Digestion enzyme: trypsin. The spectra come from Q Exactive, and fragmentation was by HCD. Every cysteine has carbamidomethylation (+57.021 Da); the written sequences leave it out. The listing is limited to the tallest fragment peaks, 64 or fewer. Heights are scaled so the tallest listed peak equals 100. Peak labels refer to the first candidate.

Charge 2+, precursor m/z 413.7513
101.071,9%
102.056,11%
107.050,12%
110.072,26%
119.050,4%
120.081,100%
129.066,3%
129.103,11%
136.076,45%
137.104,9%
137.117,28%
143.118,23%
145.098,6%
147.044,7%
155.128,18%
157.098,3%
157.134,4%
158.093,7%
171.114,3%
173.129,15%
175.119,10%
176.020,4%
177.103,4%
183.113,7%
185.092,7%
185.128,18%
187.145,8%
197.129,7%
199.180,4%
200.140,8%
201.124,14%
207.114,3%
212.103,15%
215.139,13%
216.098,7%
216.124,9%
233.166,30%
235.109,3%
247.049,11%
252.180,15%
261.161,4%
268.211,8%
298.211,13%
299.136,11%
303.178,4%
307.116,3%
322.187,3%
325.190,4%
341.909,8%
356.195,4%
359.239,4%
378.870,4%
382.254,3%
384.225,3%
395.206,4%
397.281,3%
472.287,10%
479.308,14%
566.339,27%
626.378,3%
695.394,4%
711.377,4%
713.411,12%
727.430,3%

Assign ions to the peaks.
[(155.128, "y1"), (268.211, "y2"), (382.254, "y3"), (479.308, "y4"), (566.339, "y5"), (713.411, "y6"), (261.161, "b2"), (137.117, "y1-H2O"), (695.394, "y6-H2O"), (233.166, "a2"), (299.136, "int(SPN)"), (325.190, "int(PNI)"), (120.081, "Imm-F")]

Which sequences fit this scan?
1. LFSPNIK[+8.0142] (prob. 0.99)

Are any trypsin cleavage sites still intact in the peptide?
None.

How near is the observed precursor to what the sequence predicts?
Error +4.9 ppm vs. calculated m/z 413.7493.

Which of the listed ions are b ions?
b2.